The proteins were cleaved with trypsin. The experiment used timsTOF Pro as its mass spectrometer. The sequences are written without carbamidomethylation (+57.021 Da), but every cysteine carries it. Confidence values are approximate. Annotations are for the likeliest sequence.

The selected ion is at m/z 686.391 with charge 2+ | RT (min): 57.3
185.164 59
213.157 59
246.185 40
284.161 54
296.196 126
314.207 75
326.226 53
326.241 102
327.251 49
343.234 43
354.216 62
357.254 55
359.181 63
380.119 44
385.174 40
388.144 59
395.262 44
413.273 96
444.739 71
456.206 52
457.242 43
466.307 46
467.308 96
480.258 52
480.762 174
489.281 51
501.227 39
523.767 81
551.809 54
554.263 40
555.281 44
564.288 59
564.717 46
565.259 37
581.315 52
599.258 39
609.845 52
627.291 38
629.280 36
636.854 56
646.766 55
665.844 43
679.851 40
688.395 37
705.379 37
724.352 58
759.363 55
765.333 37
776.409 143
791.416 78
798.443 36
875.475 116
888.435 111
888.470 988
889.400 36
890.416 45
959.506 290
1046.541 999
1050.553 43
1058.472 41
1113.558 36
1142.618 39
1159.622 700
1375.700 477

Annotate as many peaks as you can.
791.416 = y7; 888.470 = y8; 444.739 = y8^2; 959.506 = y9; 480.258 = y9^2; 1046.541 = y10; 523.767 = y10^2; 1159.622 = y11; 636.854 = y12^2; 213.157 = b2; 326.241 = b3; 413.273 = b4; 343.234 = y3-H2O; 395.262 = b4-H2O; 466.307 = b5-H2O; 185.164 = a2; 296.196 = int. ILS-H2O; 314.207 = int. ILS; 385.174 = int. APSE; 629.280 = int. PSEVDT

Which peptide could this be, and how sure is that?
1. VILSAPSEVDTIK [99%]

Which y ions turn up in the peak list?
y7, y8, y9, y10, y11 and y12.

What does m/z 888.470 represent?
That's y8 at m/z 888.470, in other words the last 8 residues (PSEVDTIK), charge 1+.